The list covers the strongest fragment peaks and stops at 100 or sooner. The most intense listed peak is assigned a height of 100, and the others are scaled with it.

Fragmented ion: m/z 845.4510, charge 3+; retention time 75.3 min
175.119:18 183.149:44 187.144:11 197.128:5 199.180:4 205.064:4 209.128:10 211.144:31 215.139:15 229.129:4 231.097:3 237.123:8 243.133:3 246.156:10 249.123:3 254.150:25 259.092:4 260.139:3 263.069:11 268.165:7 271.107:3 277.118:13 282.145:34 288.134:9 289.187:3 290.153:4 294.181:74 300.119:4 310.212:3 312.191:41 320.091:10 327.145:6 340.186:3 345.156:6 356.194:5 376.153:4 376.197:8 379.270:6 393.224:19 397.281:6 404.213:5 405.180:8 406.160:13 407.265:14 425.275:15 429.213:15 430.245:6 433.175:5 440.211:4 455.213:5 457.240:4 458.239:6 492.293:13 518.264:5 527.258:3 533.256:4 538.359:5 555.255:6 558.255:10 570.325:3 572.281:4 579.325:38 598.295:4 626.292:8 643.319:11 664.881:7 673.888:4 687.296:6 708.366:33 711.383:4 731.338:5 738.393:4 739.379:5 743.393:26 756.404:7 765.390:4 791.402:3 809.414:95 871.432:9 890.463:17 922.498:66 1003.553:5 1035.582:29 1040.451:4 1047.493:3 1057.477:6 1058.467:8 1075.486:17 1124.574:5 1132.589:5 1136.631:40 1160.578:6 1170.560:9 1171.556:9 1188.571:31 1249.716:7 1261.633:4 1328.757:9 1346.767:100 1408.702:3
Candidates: {"WTGINALDM[Oxidation]GIPLTLITESVFAR": "high, 99%"}
Elemental formula: C115H184N28O34S
Monoisotopic mass: 2533.3250 Da
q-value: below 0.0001
Organism: Aliivibrio salmonicida
Precursor neutral mass: 2533.331 Da
Peak assignments: y1 175.119; internal-IP-CO 183.149; internal-LT-CO 187.144; internal-LT-H2O 197.128; internal-M[Oxidation]G 205.064; internal-IP 211.144; internal-LT 215.139; y2-NH3 229.129; internal-TE 231.097; y2 246.156; a2 260.139; internal-DM[Oxidation] 263.069; internal-GIP 268.165; b2 288.134; internal-PLT-H2O 294.181; internal-PLT 312.191; internal-DM[Oxidation]G 320.091; b3-H2O 327.145; b3 345.156; internal-GINA 356.194; internal-LDM[Oxidation] 376.153; y3-NH3 376.197; y3 393.224; internal-IPLT 425.275; a4 430.245; internal-LDM[Oxidation]G 433.175; b4 458.239; y4 492.293; internal-PLTLI 538.359; b5-NH3 555.255; b5 572.281; y5 579.325; b6-NH3 626.292; b6 643.319; y12-H2O^2 664.881; y12^2 673.888; y6 708.366; b7-H2O 738.393; b7-NH3 739.379; b7 756.404; y7-H2O 791.402; y7 809.414; b8 871.432; y8 922.498; y9 1035.582; a10 1047.493; b10-H2O 1057.477; b10-NH3 1058.467; b10 1075.486; b11-CH4SO 1124.574; y10 1136.631; a11 1160.578; b11-H2O 1170.560; b11-H2O M+1 1171.556; b11 1188.571; y11 1249.716; y12-H2O 1328.757; y12 1346.767

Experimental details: The material is from Aliivibrio salmonicida LFI1238. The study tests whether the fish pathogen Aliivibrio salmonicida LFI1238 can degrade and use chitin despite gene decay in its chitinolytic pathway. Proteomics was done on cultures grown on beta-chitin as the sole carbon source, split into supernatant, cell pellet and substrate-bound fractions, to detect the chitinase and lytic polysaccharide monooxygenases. Sample conditions: strain: LFI1238; medium: minimal medium with 1% beta-chitin as sole carbon source; time: mid-exponential phase. Peptides were generated by digestion with trypsin. Which instrument and fragmentation? Q Exactive and HCD.